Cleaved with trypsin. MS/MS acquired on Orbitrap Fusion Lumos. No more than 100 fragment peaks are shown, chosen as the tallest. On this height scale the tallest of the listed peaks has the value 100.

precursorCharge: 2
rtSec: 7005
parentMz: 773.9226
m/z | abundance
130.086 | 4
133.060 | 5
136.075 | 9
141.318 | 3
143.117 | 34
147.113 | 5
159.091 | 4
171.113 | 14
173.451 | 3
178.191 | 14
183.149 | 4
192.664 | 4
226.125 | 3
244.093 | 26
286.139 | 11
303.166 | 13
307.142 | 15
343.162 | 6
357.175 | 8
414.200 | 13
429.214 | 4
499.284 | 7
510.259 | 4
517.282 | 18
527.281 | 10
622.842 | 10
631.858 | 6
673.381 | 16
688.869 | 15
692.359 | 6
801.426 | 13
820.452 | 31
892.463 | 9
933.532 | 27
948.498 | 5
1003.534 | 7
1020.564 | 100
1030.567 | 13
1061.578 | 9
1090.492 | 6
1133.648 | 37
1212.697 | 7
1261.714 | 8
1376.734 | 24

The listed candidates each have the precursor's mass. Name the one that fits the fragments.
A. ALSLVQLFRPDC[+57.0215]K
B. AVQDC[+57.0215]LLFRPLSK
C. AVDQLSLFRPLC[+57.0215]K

C.

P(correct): 0.99
Labelled peaks: y1-NH3 = 130.086 | a2 = 143.117 | y1 = 147.113 | b2 = 171.113 | int. DQ = 244.093 | b3 = 286.139 | y2 = 307.142 | int. VDQ = 343.162 | int. DQL = 357.175 | b4 = 414.200 | a5 = 499.284 | b5-NH3 = 510.259 | y4 = 517.282 | b5 = 527.281 | y10-NH3^2 = 622.842 | y5 = 673.381 | y11^2 = 688.869 | b12-NH3^2 = 692.359 | y6 = 820.452 | y7 = 933.532 | y8-NH3 = 1003.534 | y8 = 1020.564 | b9 = 1030.567 | y9 = 1133.648 | y10 = 1261.714 | y11 = 1376.734